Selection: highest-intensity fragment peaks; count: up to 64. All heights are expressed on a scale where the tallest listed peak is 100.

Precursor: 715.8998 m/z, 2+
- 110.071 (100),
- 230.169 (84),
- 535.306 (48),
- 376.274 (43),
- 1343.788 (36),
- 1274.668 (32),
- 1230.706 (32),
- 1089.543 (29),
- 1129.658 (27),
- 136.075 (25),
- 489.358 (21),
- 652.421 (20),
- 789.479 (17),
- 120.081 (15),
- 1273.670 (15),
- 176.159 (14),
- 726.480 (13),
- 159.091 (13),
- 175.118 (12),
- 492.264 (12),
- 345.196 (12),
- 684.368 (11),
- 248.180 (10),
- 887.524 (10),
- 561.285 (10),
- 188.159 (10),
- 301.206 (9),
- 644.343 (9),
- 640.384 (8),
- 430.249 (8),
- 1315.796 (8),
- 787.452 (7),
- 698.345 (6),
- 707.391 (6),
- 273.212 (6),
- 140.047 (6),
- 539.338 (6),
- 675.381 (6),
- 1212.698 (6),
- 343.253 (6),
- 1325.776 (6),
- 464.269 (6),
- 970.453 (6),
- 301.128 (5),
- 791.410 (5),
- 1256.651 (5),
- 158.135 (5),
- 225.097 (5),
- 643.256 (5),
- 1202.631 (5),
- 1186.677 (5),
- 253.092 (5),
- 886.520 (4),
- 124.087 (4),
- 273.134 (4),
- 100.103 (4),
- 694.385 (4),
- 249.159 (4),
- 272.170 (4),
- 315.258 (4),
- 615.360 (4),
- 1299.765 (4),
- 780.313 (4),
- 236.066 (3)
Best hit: [TMT6plex]-AEDVFTYK[TMT6plex] (near certain)
Elemental formula: C61[13C]8H105N11[15N]2O19; Matched intensity: 27%; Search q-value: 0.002; Source protein: tRNA (uracil(54)-C(5))-methyltransferase (NEMVEDRAFT_v1g199029, A7RLV9); Organism: Nematostella vectensis; Observed mass: 1429.785 Da; Residues the ladder does not order: none
Ion assignments:
- 110.071 (100) [unknown],
- 230.169 (84) [whole tag],
- 535.306 (48) [unknown],
- 376.274 (43) [y1],
- 1343.788 (36) [unknown],
- 1274.668 (32) [unknown],
- 1230.706 (32) [unknown],
- 1089.543 (29) [unknown],
- 1129.658 (27) [unknown],
- 136.075 (25) [Y immonium],
- 489.358 (21) [unknown],
- 652.421 (20) [unknown],
- 789.479 (17) [unknown],
- 120.081 (15) [F immonium],
- 1273.670 (15) [unknown],
- 176.159 (14) [unknown],
- 726.480 (13) [unknown],
- 159.091 (13) [unknown],
- 175.118 (12) [unknown],
- 492.264 (12) [unknown],
- 345.196 (12) [unknown],
- 684.368 (11) [unknown],
- 248.180 (10) [unknown],
- 887.524 (10) [unknown],
- 561.285 (10) [unknown],
- 188.159 (10) [unknown],
- 301.206 (9) [b1],
- 644.343 (9) [b4],
- 640.384 (8) [y3],
- 430.249 (8) [b2],
- 1315.796 (8) [unknown],
- 787.452 (7) [y4],
- 698.345 (6) [unknown],
- 707.391 (6) [precursor-NH3²⁺],
- 273.212 (6) [a1],
- 140.047 (6) [unknown],
- 539.338 (6) [y2],
- 675.381 (6) [unknown],
- 1212.698 (6) [unknown],
- 343.253 (6) [unknown],
- 1325.776 (6) [unknown],
- 464.269 (6) [unknown],
- 970.453 (6) [unknown],
- 301.128 (5) [unknown],
- 791.410 (5) [b5],
- 1256.651 (5) [unknown],
- 158.135 (5) [unknown],
- 225.097 (5) [unknown],
- 643.256 (5) [unknown],
- 1202.631 (5) [unknown],
- 1186.677 (5) [unknown],
- 253.092 (5) [unknown],
- 886.520 (4) [y5],
- 124.087 (4) [unknown],
- 273.134 (4) [unknown],
- 100.103 (4) [unknown],
- 694.385 (4) [unknown],
- 249.159 (4) [unknown],
- 272.170 (4) [unknown],
- 315.258 (4) [unknown],
- 615.360 (4) [unknown],
- 1299.765 (4) [unknown],
- 780.313 (4) [unknown],
- 236.066 (3) [unknown]

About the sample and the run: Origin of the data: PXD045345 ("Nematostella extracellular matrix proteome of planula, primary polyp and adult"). The sample was prepared from Nematostella vectensis. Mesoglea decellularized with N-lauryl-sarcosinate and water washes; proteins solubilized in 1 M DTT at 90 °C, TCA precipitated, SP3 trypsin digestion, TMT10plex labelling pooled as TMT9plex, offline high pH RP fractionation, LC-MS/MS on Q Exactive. Experimental condition: material: decellularized mesoglea (extracellular matrix). The protein sample was treated with trypsin for digestion. Instrument used: Q Exactive.